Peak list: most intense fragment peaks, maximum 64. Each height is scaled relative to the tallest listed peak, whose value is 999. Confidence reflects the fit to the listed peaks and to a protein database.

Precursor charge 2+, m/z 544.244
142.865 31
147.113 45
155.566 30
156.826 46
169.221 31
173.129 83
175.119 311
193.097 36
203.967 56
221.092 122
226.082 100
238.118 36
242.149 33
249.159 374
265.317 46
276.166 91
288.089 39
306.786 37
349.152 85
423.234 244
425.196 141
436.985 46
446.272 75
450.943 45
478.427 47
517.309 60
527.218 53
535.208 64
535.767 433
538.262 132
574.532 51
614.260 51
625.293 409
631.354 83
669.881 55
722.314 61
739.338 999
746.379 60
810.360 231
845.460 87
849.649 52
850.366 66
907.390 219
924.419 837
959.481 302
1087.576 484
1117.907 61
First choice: YGQNSDFTR
Match probability: 99%
Could also be: n/a
PTMs: none
Chemical formula: C46H66N14O17
Calculated mass: 1086.4730 Da
Matched intensity: 53%
Bond coverage: 8 of 8
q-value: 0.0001
Protein match: Signal recognition particle subunit SRP72 (Srp72, F8VQC1)
Location: 21-29
Organism: Mus musculus
Identified fragments:
142.865 31 unassigned
147.113 45 unassigned
155.566 30 unassigned
156.826 46 unassigned
169.221 31 unassigned
173.129 83 unassigned
175.119 311 y1
193.097 36 a2
203.967 56 unassigned
221.092 122 b2
226.082 100 unassigned
238.118 36 unassigned
242.149 33 unassigned
249.159 374 unassigned
265.317 46 unassigned
276.166 91 y2
288.089 39 unassigned
306.786 37 unassigned
349.152 85 b3
423.234 244 y3
425.196 141 y7-H2O²⁺
436.985 46 unassigned
446.272 75 unassigned
450.943 45 unassigned
478.427 47 unassigned
517.309 60 unassigned
527.218 53 unassigned
535.208 64 unassigned
535.767 433 unassigned
538.262 132 y4
574.532 51 unassigned
614.260 51 unassigned
625.293 409 y5
631.354 83 unassigned
669.881 55 unassigned
722.314 61 y6-NH3
739.338 999 y6
746.379 60 unassigned
810.360 231 unassigned
845.460 87 unassigned
849.649 52 unassigned
850.366 66 y7-NH3
907.390 219 y8-NH3
924.419 837 y8
959.481 302 unassigned
1087.576 484 unassigned
1117.907 61 unassigned

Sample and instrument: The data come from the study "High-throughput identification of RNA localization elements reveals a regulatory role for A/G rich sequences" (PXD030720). The material is from Mus musculus. Desthiobiotinylated in vitro transcribed RNA probes on streptavidin beads incubated with differentiated CAD or N2a cell lysate; eluates TCA-precipitated, microwave-assisted trypsin digestion; nanoAcquity UPLC with Q Exactive, HCD; MaxQuant label-free. The sample: material: RNA pull-down eluate from differentiated neuronal cell lysate; extract: desthiobiotinylated RNA affinity purification. The enzyme used for digestion was trypsin. The spectra were recorded on Q Exactive HF. These are deconvoluted peaks, so an ion of higher charge, the precursor included, can appear at its 1+ m/z.